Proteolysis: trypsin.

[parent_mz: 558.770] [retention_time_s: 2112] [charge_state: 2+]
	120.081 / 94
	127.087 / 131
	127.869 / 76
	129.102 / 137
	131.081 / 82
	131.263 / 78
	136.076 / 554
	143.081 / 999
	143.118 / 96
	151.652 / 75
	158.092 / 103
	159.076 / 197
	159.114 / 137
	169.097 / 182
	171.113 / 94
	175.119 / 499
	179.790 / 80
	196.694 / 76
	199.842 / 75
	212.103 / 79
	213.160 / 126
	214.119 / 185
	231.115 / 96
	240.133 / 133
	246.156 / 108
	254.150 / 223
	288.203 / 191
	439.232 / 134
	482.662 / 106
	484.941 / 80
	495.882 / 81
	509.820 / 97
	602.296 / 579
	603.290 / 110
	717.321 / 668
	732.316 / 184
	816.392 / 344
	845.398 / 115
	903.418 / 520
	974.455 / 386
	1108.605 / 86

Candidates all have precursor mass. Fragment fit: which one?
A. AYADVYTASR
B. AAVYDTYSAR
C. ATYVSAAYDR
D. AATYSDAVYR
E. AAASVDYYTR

E, i.e. AAASVDYYTR. Matched b and y ions per candidate: 1 for A, 4 for B, 1 for C, 3 for D and 9 for E.

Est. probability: 0.99
Peak identities: {"b(2)": 143.081, "y(5)": 717.321, "y(4)": 602.296, "Imm-Y": 136.076, "y(7)": 903.418, "y(1)": 175.119, "y(8)": 974.455, "y(6)": 816.392, "AS internal": 159.076, "b(3)": 214.119, "y(3)": 439.232, "y(1)-NH3": 158.092, "AS-CO internal": 131.081}